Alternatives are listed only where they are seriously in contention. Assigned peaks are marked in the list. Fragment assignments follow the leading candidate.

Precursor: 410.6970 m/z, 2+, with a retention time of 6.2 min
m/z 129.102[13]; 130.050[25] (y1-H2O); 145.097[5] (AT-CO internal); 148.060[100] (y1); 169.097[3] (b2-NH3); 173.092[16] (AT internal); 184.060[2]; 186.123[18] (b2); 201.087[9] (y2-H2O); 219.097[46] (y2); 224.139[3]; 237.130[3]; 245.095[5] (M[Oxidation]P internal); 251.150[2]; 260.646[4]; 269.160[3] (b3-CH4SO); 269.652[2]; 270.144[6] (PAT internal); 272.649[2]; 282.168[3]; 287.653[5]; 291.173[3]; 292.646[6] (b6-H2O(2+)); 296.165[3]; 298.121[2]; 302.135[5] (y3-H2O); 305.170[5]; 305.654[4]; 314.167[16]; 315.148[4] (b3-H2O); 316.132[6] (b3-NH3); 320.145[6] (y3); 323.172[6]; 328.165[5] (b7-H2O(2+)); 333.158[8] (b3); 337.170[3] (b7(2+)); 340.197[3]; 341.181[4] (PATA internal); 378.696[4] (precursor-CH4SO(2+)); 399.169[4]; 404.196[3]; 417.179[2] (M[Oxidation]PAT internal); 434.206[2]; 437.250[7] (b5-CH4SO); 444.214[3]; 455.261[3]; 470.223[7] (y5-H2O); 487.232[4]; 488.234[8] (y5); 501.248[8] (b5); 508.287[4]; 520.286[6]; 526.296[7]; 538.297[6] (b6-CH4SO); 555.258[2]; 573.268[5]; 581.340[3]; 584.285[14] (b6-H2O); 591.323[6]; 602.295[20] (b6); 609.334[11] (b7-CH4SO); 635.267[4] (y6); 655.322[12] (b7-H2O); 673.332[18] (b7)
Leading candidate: GKM[Oxidation]PATAE [99%]
Chemical formula: C33H57N9O13S
Precursor error: -0.3 ppm
Matched intensity: 75%
Protein match: Periplasmic chaperone Spy (spy, Q8XDZ4)
Organism: Escherichia coli
Precursor neutral mass: 819.379 Da

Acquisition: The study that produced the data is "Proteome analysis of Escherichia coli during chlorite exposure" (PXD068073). Source species: Escherichia coli. The proteins had been digested by trypsin. Instrument of acquisition: Orbitrap Astral.